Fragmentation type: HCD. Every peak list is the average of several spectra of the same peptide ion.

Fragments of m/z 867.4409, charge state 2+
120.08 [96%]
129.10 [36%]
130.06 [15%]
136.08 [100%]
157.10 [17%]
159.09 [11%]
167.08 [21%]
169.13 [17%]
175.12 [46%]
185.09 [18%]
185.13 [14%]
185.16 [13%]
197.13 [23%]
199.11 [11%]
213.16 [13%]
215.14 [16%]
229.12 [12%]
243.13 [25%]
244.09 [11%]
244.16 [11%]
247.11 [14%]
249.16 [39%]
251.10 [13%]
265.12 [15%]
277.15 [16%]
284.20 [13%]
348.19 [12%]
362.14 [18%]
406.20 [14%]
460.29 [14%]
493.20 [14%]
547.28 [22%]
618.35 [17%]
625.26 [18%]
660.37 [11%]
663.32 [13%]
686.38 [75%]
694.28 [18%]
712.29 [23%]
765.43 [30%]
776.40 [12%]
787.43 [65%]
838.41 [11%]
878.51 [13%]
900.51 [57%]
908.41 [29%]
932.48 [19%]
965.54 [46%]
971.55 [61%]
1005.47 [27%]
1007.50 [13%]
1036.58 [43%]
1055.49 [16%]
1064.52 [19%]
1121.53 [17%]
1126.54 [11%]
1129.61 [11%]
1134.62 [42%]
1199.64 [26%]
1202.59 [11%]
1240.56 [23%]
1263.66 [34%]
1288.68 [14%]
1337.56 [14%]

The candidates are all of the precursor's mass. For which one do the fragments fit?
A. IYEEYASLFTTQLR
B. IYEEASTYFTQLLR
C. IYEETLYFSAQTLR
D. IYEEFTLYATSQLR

A fits best. A count of matched b and y ions gives 9 for A, 4 for B, 4 for C and 5 for D.

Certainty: 0.99
Fragment matches:
m/z 120.08: F immonium
m/z 136.08: Y immonium
m/z 175.12: y1
m/z 249.16: a2
m/z 277.15: b2
m/z 348.19: int(SLF)
m/z 406.20: b3
m/z 618.35: y5
m/z 765.43: y6
m/z 878.51: y7
m/z 965.54: y8
m/z 1036.58: y9
m/z 1199.64: y10